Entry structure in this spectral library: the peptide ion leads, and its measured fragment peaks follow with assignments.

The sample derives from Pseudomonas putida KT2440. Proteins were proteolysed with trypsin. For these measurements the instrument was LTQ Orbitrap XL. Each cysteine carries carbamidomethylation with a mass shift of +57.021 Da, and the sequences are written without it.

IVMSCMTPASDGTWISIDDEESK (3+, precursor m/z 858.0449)
185.164 17 a2
213.159 22 b2
234.143 7 y2
272.176 6
363.187 2 y3
371.155 2 int PASD
492.232 4 y4
511.215 6
529.221 2 int PASDGT
607.255 13 y5
722.283 26 y6
805.339 4 b7-18
823.349 9 b7
835.367 20 y7
922.398 100 y8
924.393 3
1016.509 2
1035.479 40 y9
1221.559 14 y10
1333.552 9 b13-18
1351.564 4 b13
Match confidence: secure

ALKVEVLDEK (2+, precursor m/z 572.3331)
84.081 19 immonium K-17
86.097 21 immonium L/I
129.102 100 y1-18
130.086 1 y1-17
147.112 9 y1
157.133 23 a2
185.129 5 b2
242.186 3 int LK
258.145 16 y2-18
276.155 19 y2
391.180 2 y3
412.289 9 b4
480.275 21 y8^2
504.263 3 y4
603.332 3 y5
651.310 1
732.372 17 y6
831.441 29 y7
868.507 1 b8
959.542 13 y8
Match confidence: secure

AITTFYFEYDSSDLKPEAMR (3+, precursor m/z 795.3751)
185.093 15
185.128 38 b2
283.144 24 int FY-28
311.138 16 int FY
332.159 15
369.211 15 b4-18
603.293 100 y5
706.330 16 y12^2
731.385 10 y6
770.851 23 y13^2
844.370 38 y14^2
844.887 38
925.912 44 y15^2
999.448 18 y16^2
1000.439 4
1100.504 9 y18^2
1100.999 15 y18^2 13C
1133.556 16 y10
1248.576 17 y11
1411.662 22 y12
1540.687 9 y13
Match confidence: secure